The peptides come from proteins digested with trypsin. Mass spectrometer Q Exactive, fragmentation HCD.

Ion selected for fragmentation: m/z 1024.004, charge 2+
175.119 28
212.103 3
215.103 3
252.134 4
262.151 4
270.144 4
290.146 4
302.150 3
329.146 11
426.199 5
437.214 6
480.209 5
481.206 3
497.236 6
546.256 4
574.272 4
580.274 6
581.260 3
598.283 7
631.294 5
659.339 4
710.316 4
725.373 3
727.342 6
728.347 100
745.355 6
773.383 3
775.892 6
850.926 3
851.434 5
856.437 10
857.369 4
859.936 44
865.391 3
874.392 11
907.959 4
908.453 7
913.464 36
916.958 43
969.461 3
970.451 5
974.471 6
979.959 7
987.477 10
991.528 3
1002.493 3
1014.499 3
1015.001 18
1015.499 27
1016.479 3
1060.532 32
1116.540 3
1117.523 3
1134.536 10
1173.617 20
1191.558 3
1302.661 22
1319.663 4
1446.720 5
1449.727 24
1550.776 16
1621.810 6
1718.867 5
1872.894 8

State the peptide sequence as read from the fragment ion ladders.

The 2+ precursor ion, m/z 1024.004, has neutral mass 2045.993 Da.

The y-ion series, read from the C-terminus, with a start of 19.018 (water plus a proton):
y1 175.119: +156.101 = R
y2 290.146: +115.027 = D
y3 437.214: +147.068 = F
y4 574.272: +137.058 = H
y5 631.294: +57.022 = G
y6 728.347: +97.053 = P
y7 856.437: +128.090 = K
y8 913.464: +57.027 = G
y9 1060.532: +147.068 = F
y10 1173.617: +113.085 = L/I
y11 1302.661: +129.044 = E
y12 1449.727: +147.066 = F
y13 1550.776: +101.049 = T
y14 1621.810: +71.034 = A
y15 1718.867: +97.057 = P
Subtract the last y ion from the whole peptide (MH+): 328.13 = a gap, not read here

Stepping through the b ions from the N-terminus, beginning from a proton (1.007):
b2 215.103: +214.096 = a gap consistent with D + V
b3 329.146: +114.043 = N
b4 426.199: +97.053 = P
b5 497.236: +71.037 = A
b6 598.283: +101.047 = T
b7 745.355: +147.072 = F
b8 874.392: +129.037 = E
b9 987.477: +113.085 = L/I
b11 1191.558: +204.081 = a gap consistent with F + G
b12 1319.663: +128.105 = K
b 1872.894: +553.231 = a gap, not read here
Last b -> MH+ - H2O (whole peptide): 156.10 = R

So far the sequence reads {214.096}NPATFELFGKPGHFDR, with masses in place of the unread parts. L is written for L/I.

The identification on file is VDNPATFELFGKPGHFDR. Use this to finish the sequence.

VD weighs 214.095, for the gap of 214.096.
Total: 2045.996 Da calculated, 2045.993 Da from the precursor.

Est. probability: 0.99
What each peak is:
- y1 +R, 175.119
- y2 +D, 290.146
- y3 +F, 437.214
- y4 +H, 574.272
- y5 +G, 631.294
- y6 +P, 728.347
- y7 +K, 856.437
- y8 +G, 913.464
- y9 +F, 1060.532
- y10 +L, 1173.617
- y11 +E, 1302.661
- y12 +F, 1449.727
- y12++, 725.373
- y13 +T, 1550.776
- y13++, 775.892
- y14 +A, 1621.810
- y15 +P, 1718.867
- y15++, 859.936
- y16++ +N, 916.958
- y17++ +D, 974.471
- b2 +VD, 215.103
- b3 +N, 329.146
- b4 +P, 426.199
- b5 +A, 497.236
- b6 +T, 598.283
- b7 +F, 745.355
- b8 +E, 874.392
- b9 +L, 987.477
- b11 +FG, 1191.558
- b12 +K, 1319.663
- b17, 1872.894
- y15-H2O++, 850.926
- y16-H2O++, 907.959
- y16-NH3++, 908.453
- b5-NH3, 480.209
- b6-H2O, 580.274
- b6-NH3, 581.260
- b7-H2O, 727.342
- b8-NH3, 857.369
- b9-H2O, 969.461
- b9-NH3, 970.451
- b10-H2O, 1116.540
- b10-NH3, 1117.523
- precursor-H2O++, 1015.001
- precursor-NH3++, 1015.499
- internal-NP, 212.103
- internal-PAT-H2O, 252.134
- internal-PAT, 270.144
- internal-PATFE, 546.256
- internal-PATFEL, 659.339
- y15-H2O++ 13C, 851.434